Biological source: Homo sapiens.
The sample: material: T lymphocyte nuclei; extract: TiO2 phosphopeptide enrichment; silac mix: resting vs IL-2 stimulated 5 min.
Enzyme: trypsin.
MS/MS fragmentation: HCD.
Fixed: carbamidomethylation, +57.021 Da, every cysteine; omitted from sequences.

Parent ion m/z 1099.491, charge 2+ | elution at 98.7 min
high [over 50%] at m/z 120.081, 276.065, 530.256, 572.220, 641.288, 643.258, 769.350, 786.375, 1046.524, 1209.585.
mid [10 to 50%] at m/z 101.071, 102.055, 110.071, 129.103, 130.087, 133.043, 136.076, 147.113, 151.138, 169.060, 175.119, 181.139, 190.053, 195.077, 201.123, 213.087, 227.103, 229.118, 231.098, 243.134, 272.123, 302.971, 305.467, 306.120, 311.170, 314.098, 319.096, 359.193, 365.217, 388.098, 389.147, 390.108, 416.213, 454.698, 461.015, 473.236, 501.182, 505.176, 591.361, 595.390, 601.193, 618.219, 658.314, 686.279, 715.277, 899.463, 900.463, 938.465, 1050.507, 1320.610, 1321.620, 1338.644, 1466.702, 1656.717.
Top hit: IDCDNLEQYFIQQGGGPDK with an M+1 precursor (confidence 55%); IDCDNLEQ[Deamidated]YFIQQGGGPDK (confidence 30%)
Either deamidation, or the instrument picked a heavier isotope.
Organism: Homo sapiens
Peak labels under the best match: immonium Q (101.071), immonium E (102.055), immonium F (120.081), y1-H2O+ (129.103), y1-NH3+ (130.087), immonium C(cam) (133.043), immonium Y (136.076), y1+ (147.113), a2+ (201.123), int(PD) (213.087), b2+ (229.118), int(LE) (243.134), int(DC) (276.065), y3+ (359.193), b3+ (389.147), int(CDN) (390.108), y4+ (416.213), y5+ (473.236), y6+ (530.256), b5-NH3+ (601.193), b5+ (618.219), y7-NH3+ (641.288), y7+ (658.314), y8-NH3+ (769.350), y8+ (786.375), y9+ (899.463), y9+ M+1 (900.463), y10+ (1046.524), y11+ (1209.585), y12-NH3+ (1320.610), y12-NH3+ M+1 (1321.620), y13+ (1466.702)